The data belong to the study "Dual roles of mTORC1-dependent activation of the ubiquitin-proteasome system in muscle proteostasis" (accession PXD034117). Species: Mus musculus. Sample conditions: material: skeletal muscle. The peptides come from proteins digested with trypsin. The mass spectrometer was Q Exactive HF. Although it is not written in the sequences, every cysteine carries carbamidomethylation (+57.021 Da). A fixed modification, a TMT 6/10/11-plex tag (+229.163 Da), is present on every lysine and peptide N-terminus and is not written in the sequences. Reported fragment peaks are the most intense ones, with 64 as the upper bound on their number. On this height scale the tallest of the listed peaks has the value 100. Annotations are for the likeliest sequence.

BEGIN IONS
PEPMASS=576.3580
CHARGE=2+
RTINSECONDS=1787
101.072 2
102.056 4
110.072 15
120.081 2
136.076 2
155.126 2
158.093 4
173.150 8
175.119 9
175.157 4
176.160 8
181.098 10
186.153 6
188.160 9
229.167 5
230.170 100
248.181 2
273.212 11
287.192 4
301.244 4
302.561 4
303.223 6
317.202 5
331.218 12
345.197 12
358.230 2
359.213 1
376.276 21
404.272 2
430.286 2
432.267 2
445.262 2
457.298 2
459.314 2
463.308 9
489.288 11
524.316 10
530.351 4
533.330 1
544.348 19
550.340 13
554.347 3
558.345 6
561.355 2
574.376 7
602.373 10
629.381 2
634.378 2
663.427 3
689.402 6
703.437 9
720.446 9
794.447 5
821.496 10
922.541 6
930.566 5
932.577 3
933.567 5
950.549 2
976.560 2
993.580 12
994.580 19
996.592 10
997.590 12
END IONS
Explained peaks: whole tag at 230.17, a1+ at 303.22, b1+ at 331.22, y1+ at 376.28, a2+ at 404.27, b2+ at 432.27, y2+ at 463.31, b3+ at 489.29, y3+ at 550.34, a4+ at 574.38, b4+ at 602.37, y4+ at 663.43, b5+ at 689.40, y5+ at 720.45, y6+ at 821.50
Top hit: TTGLSSK
Est. probability: 0.99
Mods: only the fixed ones; Error: +4.4 ppm; Intensity explained: 44%; Measured neutral mass: 1150.701 Da